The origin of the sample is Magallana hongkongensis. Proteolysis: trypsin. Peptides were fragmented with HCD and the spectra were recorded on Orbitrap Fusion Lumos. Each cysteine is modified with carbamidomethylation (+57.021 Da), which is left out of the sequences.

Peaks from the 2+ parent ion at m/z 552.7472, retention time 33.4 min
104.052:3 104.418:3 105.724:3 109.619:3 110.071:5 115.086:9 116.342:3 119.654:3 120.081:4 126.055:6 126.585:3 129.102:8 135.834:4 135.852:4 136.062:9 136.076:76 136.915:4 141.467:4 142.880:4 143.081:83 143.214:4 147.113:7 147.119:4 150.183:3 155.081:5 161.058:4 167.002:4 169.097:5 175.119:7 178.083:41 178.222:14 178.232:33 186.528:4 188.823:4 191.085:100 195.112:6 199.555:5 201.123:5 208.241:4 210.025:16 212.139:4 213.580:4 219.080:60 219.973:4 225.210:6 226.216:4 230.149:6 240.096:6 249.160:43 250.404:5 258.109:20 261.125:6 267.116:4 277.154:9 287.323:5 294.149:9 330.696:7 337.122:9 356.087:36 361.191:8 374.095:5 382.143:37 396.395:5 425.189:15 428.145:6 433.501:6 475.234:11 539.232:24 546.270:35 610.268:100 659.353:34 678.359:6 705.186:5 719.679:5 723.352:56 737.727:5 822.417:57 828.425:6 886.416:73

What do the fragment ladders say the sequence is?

The neutral mass calculated from the precursor m/z 552.7472 and charge 2+ is 1103.480 Da.

The y ions, taken from the C-terminus, build up from water plus a proton (19.018):
y1 147.113: +128.095 = K
y2 294.149: +147.036 = M(+15.99)
y3 425.189: +131.040 = M
y4 539.232: +114.043 = N
y5 610.268: +71.036 = A
y6 723.352: +113.084 = L/I
y7 886.416: +163.064 = Y
Beyond the last y ion, up to the whole peptide (MH+): 218.07 = perhaps A + M(+15.99), or M + S (order unknown)

b series | from N-terminus | start H+ (1.007):
b2 219.080: +218.073 = perhaps A + M(+15.99), or M + S (order unknown)
b3 382.143: +163.063 = Y

What the steps support is (218.073 Da)YLANMM(+15.99)K; they leave the rest open. Each L may be isoleucine.

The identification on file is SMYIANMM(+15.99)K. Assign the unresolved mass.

The gap of 218.073 is SM, calculated 218.073.
Total: 1103.481 Da calculated, 1103.480 Da from the precursor.

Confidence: strong, 90%
Not ruled out: SMYIANM(+15.99)MK - very weak, 5%
Fragment assignments (first sequence): imm. M at 104.052, y_1-H2O at 129.102, imm. Y at 136.076, y_1 at 147.113, a_2 at 191.085, b_2 at 219.080, y_2-CH4SO at 230.149, int. YI-CO at 249.160, int. YI at 277.154, y_2 at 294.149, y_3-CH4SO at 361.191, b_3 at 382.143, y_3 at 425.189, y_4-CH4SO at 475.234, y_4 at 539.232, y_5-CH4SO at 546.270, y_5 at 610.268, y_6-CH4SO at 659.353, y_6 at 723.352, y_7-CH4SO at 822.417, y_7 at 886.416